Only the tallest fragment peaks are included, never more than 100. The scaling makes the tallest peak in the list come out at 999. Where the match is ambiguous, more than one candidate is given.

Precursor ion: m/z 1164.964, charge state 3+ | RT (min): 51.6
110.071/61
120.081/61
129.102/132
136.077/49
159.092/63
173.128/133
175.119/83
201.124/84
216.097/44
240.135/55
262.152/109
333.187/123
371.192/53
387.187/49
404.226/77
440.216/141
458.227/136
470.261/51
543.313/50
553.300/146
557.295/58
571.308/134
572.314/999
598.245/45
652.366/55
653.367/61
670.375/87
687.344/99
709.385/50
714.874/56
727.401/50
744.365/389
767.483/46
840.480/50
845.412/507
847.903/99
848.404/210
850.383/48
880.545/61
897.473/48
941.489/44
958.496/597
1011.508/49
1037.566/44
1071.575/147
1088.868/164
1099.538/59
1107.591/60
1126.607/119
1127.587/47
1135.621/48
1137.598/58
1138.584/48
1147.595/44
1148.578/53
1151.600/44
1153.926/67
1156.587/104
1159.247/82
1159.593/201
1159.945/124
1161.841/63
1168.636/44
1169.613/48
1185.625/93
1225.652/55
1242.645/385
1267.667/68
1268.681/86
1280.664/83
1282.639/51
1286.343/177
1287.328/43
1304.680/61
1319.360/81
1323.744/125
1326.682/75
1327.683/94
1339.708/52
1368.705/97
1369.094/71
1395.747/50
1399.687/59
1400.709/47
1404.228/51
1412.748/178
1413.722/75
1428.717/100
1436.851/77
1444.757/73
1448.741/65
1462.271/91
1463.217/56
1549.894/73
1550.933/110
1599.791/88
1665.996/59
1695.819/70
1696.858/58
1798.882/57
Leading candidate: SIADALVGLGQKGLLIDTQGNWGNILTGDPAAASR [90%]
Modifications: none | Formula: C152H250N44O50 | Explained intensity: 51% | Protein: DNA topoisomerase (ATP-hydrolyzing) (Amuc_0128, B2ULS8) | Location: 65-99 | Organism: Akkermansia muciniphila | Residues whose order the peaks leave open: S1-I2, A3-D4, G10-L15, I16-Q19, G20-N21, P30-A31
Fragment annotation:
m/z 572.314: y6
m/z 958.496: y10
m/z 845.412: y9
m/z 744.365: y8
m/z 1242.645: y13
m/z 1071.575: y11
m/z 553.300: b6-H2O
m/z 440.216: b5-H2O
m/z 458.227: b5
m/z 571.308: b6
m/z 173.128: a2
m/z 333.187: y3
m/z 262.152: y2
m/z 1428.717: y14
m/z 687.344: y7
m/z 1185.625: y12
m/z 1599.791: y16
m/z 670.375: b7
m/z 201.124: b2
m/z 175.119: y1
m/z 1436.851: b15
m/z 404.226: y4
m/z 159.092: W immonium
m/z 714.874: y14²⁺
m/z 652.366: b7-H2O
m/z 240.135: int PAA
m/z 1225.652: y24-H2O²⁺
m/z 371.192: int IADA
m/z 543.313: a6
m/z 709.385: b8-H2O
m/z 840.480: b9
m/z 727.401: b8
m/z 387.187: b4

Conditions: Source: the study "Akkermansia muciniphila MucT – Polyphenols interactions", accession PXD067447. The material is from Akkermansia muciniphila ATCC BAA-835. Experimental condition: strain: MucT (ATCC BAA-835); material: cells; medium: basal medium; treatment: vehicle control; time: 21 h. The peptides come from proteins digested with trypsin. MS instrument: Orbitrap Exploris 480 | fragmentation: HCD.